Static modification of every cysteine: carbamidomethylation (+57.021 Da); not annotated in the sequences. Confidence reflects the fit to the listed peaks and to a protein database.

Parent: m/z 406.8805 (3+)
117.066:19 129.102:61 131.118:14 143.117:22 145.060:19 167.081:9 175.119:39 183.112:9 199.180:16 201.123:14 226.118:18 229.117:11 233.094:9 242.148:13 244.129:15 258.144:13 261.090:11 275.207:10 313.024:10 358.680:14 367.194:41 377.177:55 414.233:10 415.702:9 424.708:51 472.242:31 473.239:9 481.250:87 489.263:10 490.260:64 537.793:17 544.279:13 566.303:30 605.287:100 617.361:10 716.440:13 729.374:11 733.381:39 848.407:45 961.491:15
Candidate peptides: {"SGILDKDLSDR": "99%"}
Modified residues: none
Calculated monoisotopic mass: 1217.6252 Da
Source protein: SH3 domain-containing kinase-binding protein 1 (SH3KBP1, Q96B97)
Measured neutral mass: 1217.620 Da
Order not fixed by the main ion series: S9-D10
Explained peaks: [(605.287, "y5"), (481.250, "y8^2"), (490.260, "y4"), (377.177, "y3"), (424.708, "y7^2"), (848.407, "y7"), (367.194, "y6^2"), (175.119, "y1"), (733.381, "y6"), (472.242, "internal-LDKD"), (566.303, "y10^2"), (117.066, "a2"), (145.060, "b2"), (537.793, "y9^2"), (961.491, "y8"), (244.129, "internal-DK"), (201.123, "internal-LS"), (358.680, "y6-NH3^2"), (258.144, "b3"), (229.117, "internal-LD"), (729.374, "b7"), (473.239, "y4-NH3"), (415.702, "y7-H2O^2"), (183.112, "internal-LS-H2O")]

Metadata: Sample: Homo sapiens. Fragmentation type: HCD.